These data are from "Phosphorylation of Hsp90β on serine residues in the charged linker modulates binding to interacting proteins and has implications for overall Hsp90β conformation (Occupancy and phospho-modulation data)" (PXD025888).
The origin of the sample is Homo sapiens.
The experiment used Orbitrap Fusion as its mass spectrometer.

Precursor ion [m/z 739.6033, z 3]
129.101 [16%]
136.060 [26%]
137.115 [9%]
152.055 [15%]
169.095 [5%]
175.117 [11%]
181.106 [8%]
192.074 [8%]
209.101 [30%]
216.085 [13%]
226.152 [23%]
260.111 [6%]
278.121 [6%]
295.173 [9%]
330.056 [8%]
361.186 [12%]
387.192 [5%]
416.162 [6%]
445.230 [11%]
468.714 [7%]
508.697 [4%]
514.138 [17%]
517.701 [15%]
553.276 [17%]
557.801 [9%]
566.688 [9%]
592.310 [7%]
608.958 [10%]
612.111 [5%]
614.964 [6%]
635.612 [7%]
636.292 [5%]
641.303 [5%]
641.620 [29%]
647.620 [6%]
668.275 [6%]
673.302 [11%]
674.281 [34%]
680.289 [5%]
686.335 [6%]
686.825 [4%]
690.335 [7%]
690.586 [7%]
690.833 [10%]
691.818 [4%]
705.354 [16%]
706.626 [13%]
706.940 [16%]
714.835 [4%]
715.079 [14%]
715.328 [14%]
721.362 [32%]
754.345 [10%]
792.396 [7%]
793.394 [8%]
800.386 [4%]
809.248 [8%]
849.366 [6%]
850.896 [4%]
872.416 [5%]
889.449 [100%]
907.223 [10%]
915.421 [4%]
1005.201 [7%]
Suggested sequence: HAS(+79.97)S(+79.97)S(+79.97)PES(+79.97)PKPAPAPGSHR (99%)
PTMs: phosphorylation on S3, phosphorylation on S4, phosphorylation on S5 and phosphorylation on S8
Chemical formula: C80H129N27O39P4
Monoisotopic mass: 2215.7891 Da
Error: -0.5 ppm
Protein match: Serine/arginine repetitive matrix protein 2 (SRRM2, Q9UQ35)
Organism: Homo sapiens
Measured neutral mass: 2215.788 Da
Labelled peaks:
y1: 175.117
y5: 553.276
y7: 721.362
y7²⁺: 361.186
y8: 792.396
y9: 889.449
y9²⁺: 445.230
y11²⁺: 557.801
y12²⁺: 641.303
y14²⁺: 754.345
b2: 209.101
y12-H3PO4²⁺: 592.310
y14-H3PO4²⁺: 705.354
b3-H3PO4: 278.121
b5-H3PO4: 612.111
b8-H3PO4: 1005.201
a2: 181.106
prec-H3PO4³⁺: 706.940
int PA: 169.095
int PK: 226.152